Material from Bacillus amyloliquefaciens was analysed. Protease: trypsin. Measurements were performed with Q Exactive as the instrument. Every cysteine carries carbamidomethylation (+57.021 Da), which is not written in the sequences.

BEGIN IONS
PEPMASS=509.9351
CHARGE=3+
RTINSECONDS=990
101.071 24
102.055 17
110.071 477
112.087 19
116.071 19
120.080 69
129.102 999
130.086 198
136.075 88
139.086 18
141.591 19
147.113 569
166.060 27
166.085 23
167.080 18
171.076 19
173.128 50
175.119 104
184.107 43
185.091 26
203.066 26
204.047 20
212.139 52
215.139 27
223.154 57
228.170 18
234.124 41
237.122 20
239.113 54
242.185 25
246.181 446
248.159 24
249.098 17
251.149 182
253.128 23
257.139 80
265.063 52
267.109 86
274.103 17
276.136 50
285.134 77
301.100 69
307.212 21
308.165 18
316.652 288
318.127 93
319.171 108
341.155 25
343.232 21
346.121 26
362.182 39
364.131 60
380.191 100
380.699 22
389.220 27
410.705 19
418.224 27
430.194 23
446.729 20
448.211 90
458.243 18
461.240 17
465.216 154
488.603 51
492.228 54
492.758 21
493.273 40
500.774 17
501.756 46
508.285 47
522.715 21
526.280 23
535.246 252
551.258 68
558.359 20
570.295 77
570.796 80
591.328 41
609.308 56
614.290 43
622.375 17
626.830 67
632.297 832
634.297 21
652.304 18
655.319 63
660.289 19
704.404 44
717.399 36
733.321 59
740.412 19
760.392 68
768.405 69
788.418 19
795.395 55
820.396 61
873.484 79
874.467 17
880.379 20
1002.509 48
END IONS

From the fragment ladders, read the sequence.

The precursor's neutral mass is 1526.783 Da, given m/z 509.9351 and charge 3+.

The y series is read from the C-terminus and starts from water plus a proton (19.018):
y1 175.119: +156.101 = R
y3 319.171: +144.052 = tentatively G + S, order unknown
y4 448.211: +129.040 = E
y5 535.246: +87.035 = S
y6 632.297: +97.051 = P
y7 760.392: +128.095 = K
y8 873.484: +113.092 = L/I
y9 1002.509: +129.025 = E
The last y ion falls 525.28 short of MH+, which corresponds to residues not identified by this step

b series from the N-terminal end, starting value H+ (1.007):
b2 276.136: +275.129 = tentatively F + Q, or K + M(+15.99), order unknown
b3 389.220: +113.084 = L/I
b4 526.280: +137.060 = H
b5 655.319: +129.039 = E
b6 768.405: +113.086 = L/I

Sequence with mass gaps: [275.129]LHELKPSE[144.052]R. L stands for leucine or isoleucine, which have the same mass.

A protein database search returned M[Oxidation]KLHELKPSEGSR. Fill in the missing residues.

275.129 Da is M[Oxidation]K, whose residues add up to 275.130.
144.052 Da is GS, whose residues add up to 144.053.
Whole peptide: calculated 1526.788 Da, measured 1526.783.

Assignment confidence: 0.99
Marked peaks:
102.055	Imm-E
110.071	Imm-H
112.087	Imm-R-NH3
175.119	y1
212.139	b2-CH4SO
274.103	internal SEG
276.136	b2
316.652	y6++
319.171	y3
362.182	internal LHE-H2O
380.191	internal LHE
380.699	y7++
389.220	b3
418.224	y11+++
448.211	y4
488.603	precursor-CH4SO+++
492.758	y9-H2O++
493.273	internal LHEL
501.756	y9++
508.285	internal KLHE
526.280	b4
535.246	y5
570.295	y10++
570.796	y10++ M+1
614.290	y6-H2O
626.830	y11++
632.297	y6
655.319	b5
704.404	b6-CH4SO
740.412	a6
760.392	y7
768.405	b6
873.484	y8
1002.509	y9